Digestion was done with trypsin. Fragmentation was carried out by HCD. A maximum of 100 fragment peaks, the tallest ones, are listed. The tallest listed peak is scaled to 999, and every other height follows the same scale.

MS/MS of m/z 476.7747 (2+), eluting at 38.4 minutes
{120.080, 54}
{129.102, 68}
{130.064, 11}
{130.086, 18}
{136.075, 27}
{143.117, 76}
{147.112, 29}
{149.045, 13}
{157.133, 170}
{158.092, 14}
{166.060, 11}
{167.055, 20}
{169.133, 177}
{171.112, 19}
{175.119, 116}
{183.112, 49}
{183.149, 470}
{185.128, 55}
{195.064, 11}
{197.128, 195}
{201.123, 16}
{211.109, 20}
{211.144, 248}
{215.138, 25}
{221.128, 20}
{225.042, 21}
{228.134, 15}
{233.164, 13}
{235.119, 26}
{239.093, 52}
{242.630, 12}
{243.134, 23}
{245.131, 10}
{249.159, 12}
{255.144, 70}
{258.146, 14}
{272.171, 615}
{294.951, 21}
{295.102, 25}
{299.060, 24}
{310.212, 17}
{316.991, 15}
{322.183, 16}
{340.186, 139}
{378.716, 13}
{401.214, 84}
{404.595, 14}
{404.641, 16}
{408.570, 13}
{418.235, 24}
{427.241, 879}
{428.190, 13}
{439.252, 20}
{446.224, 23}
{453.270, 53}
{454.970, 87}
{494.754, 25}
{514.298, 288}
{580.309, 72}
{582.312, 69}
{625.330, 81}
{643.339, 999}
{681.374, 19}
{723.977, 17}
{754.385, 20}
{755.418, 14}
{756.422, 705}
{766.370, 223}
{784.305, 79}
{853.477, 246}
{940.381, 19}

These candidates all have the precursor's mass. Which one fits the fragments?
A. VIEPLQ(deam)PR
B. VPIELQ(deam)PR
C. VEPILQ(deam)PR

It's B: VPIELQ(deam)PR. Ion types: b and y; matched: 8 for A, 13 for B and 8 for C.

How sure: near certain, 99%
Annotation: 175.119 y1; 272.171 y2; 401.214 y3; 514.298 y4; 643.339 y5; 756.422 y6; 378.716 y6++; 853.477 y7; 427.241 y7++; 197.128 b2; 310.212 b3; 439.252 b4; 681.374 b6; 158.092 y1-NH3; 255.144 y2-NH3; 625.330 y5-H2O; 418.235 y7-H2O++; 169.133 a2; 183.149 int. PI-CO; 211.144 int. PI; 215.138 int. IE-CO; 243.134 int. IE; 340.186 int. PIE; 453.270 int. PIEL; 582.312 int. PIELQ(deam)